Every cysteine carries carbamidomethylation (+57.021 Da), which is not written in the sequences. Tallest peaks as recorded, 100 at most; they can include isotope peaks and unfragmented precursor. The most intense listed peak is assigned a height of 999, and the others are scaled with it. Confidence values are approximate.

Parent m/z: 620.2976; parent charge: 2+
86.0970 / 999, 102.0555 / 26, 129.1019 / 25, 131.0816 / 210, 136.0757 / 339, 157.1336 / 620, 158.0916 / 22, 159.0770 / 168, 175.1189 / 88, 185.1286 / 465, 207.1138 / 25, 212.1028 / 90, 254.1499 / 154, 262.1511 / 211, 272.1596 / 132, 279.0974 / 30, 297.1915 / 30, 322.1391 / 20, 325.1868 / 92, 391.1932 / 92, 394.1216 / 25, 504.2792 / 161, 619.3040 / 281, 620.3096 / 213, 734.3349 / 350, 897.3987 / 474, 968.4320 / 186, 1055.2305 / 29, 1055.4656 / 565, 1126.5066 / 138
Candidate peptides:
1. LASAYDDIESR | 99%
Elemental formula: C52H82N14O21 | Theoretical neutral mass: 1238.5779 Da | Matched intensity: 89% | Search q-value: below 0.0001 | From protein: RNA nucleotidyltransferase (NS220_01220, A0A147F1A9) | Position in protein: 397-407 | Measured neutral mass: 1238.581 Da | Residues the ladder does not order: none
Interpreted peaks:
m/z 175.12: y1
m/z 262.15: y2
m/z 391.19: y3
m/z 504.28: y4
m/z 734.33: y6
m/z 897.40: y7
m/z 968.43: y8
m/z 1055.47: y9
m/z 1126.51: y10
m/z 185.13: b2
m/z 272.16: b3
m/z 158.09: y1-NH3
m/z 254.15: b3-H2O
m/z 325.19: b4-H2O
m/z 157.13: a2
m/z 131.08: int. AS-CO
m/z 159.08: int. AS
m/z 279.10: int. YD
m/z 322.14: int. SAY
m/z 394.12: int. YDD
m/z 86.10: imm L/I
m/z 102.06: imm E
m/z 136.08: imm Y

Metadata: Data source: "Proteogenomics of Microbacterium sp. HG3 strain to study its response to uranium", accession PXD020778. The sample analysed here came from Microbacterium sp. Experimental condition: strain: HG3. Enzyme: trypsin. Acquisition was done on Q Exactive HF.